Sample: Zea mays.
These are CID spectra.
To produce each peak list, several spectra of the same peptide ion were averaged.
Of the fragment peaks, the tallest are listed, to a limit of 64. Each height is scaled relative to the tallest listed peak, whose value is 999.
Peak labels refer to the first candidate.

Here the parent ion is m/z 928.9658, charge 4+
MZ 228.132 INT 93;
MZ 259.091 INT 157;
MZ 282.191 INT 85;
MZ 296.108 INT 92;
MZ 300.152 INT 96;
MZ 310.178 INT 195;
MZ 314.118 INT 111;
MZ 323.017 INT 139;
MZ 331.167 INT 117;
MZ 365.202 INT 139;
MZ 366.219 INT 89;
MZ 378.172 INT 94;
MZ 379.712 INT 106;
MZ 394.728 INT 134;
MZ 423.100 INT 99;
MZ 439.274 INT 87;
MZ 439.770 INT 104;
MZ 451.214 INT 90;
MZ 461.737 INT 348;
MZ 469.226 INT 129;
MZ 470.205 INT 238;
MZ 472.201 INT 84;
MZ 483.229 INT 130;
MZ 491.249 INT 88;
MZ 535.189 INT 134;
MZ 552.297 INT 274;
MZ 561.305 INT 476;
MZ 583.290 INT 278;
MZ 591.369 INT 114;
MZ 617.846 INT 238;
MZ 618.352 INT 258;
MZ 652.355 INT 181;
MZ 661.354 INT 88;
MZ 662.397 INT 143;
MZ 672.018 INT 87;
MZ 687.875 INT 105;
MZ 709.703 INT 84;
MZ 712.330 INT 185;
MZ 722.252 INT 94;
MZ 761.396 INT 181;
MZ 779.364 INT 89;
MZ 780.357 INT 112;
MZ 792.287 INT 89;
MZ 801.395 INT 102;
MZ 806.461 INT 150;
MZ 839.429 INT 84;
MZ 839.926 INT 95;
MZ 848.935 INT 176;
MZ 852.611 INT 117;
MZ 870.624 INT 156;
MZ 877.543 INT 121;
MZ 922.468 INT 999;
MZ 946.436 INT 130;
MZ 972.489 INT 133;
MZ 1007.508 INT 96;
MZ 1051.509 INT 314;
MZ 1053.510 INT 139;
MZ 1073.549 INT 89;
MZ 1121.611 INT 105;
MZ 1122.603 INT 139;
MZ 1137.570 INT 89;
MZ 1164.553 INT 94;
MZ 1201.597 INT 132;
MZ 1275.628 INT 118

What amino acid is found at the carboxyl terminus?
Lysine (K).

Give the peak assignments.
310.18: y2; 470.21: y3; 583.29: y4; 712.33: y5; 922.47: y7; 461.74: y7^2; 1051.51: y8; 365.20: b3; 591.37: b5; 806.46: b8; 1121.61: b11; 561.31: b11^2; 617.85: b12^2; 661.35: b13^2; 761.40: b15^2; 972.49: b19^2; 1201.60: b23^2; 801.40: b23^3; 366.22: b7-H2O^2; 394.73: b8-H2O^2; 552.30: b11-H2O^2; 652.36: b13-H2O^2; 687.88: b14-H2O^2; 839.43: b17-H2O^2; 839.93: b17-NH3^2; 259.09: int EE; 469.23: int EPLE; 618.35: b12^2 isotope; 1122.60: b11 isotope

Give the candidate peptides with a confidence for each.
ARHLLASGVSEISAESSFTSIEEFLEPLELC[+57.0215]YK
Estimated confidence: very high, 99%

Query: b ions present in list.
b3, b5, b8, b11, b12, b13, b15, b19 and b23.